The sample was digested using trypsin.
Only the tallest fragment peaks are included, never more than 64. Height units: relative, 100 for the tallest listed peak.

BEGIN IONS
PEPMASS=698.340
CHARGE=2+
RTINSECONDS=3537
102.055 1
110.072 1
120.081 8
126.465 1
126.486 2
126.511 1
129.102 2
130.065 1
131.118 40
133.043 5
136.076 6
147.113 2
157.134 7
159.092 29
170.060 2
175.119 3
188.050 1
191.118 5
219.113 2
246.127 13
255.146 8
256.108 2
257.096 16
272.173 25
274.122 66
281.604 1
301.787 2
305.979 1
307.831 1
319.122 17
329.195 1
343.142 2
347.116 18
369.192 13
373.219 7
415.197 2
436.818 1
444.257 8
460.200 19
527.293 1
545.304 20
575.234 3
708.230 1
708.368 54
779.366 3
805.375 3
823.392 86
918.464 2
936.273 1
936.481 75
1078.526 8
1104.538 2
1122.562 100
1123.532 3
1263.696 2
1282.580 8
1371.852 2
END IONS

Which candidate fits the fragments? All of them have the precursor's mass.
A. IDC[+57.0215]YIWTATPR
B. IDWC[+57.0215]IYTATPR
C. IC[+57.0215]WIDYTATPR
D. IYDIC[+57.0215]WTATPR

Chosen: C (IC[+57.0215]WIDYTATPR). Matched ions (b and y): 6 for A, 9 for B, 12 for C and 6 for D.

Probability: 99%
Peak identities: 133.043: imm(C(cam)); 136.076: imm(Y); 159.092: imm(W); 175.119: y1; 246.127: a2; 255.146: y2-17; 256.108: b2-18; 272.173: y2; 274.122: b2; 319.122: internal-C[+57.0215]W-28; 347.116: internal-C[+57.0215]W; 373.219: y3; 415.197: internal-WID; 444.257: y4; 460.200: b3; 527.293: y5-18; 545.304: y5; 708.368: y6; 805.375: y7-18; 823.392: y7; 918.464: y8-18; 936.481: y8; 1104.538: y9-18; 1122.562: y9; 1282.580: y10